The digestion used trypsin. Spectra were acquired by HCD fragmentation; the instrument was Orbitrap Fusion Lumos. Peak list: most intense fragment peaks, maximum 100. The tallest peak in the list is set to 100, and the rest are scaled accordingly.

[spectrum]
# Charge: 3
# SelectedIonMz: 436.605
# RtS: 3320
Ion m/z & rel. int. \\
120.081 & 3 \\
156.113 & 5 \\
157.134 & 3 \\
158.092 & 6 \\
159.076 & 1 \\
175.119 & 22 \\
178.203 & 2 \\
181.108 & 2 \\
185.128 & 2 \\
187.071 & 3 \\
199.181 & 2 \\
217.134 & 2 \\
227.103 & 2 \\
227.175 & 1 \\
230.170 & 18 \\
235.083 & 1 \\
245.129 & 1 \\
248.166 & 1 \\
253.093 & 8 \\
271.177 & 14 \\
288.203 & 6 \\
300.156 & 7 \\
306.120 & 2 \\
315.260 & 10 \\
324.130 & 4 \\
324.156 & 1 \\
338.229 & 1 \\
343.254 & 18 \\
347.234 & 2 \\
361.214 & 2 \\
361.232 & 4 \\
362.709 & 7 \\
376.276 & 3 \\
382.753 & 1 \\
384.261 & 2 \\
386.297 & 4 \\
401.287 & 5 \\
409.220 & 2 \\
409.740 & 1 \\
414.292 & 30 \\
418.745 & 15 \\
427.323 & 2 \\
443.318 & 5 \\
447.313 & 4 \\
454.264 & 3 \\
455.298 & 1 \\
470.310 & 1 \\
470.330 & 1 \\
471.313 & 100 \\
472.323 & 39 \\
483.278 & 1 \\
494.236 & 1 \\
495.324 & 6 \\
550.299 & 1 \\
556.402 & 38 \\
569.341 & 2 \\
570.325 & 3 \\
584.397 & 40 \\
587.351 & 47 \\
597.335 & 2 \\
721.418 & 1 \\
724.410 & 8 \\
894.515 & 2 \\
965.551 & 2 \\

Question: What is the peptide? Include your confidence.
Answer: [TMT6plex]-LAGLHDAILR (99%)

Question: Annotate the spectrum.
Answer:
y1 +R	175.12
y2 +L	288.20
y3 +I	401.29
y4 +A	472.32
y5 +D	587.35
y6 +H	724.41
y6^2	362.71
y8 +GL	894.52
y9 +A	965.55
y9^2	483.28
b1 +[TMT6plex]-L	343.25
b2 +A	414.29
b3 +G	471.31
b4 +L	584.40
b5^2 +H	361.23
b6^2 +D	418.75
b7^2 +A	454.26
y1-NH3	158.09
y2-NH3	271.18
y3-NH3	384.26
y4-NH3	455.30
y5-H2O	569.34
y5-NH3	570.33
b6-H2O^2	409.74
a1	315.26
a2	386.30
a3	443.32
a4	556.40
internal-AI-CO	157.13
internal-DA-CO	159.08
internal-AI	185.13
internal-DA	187.07
internal-IL-CO	199.18
internal-IL	227.18
internal-HD	253.09
internal-DAI	300.16
internal-HDA	324.13
cleaved tag	230.17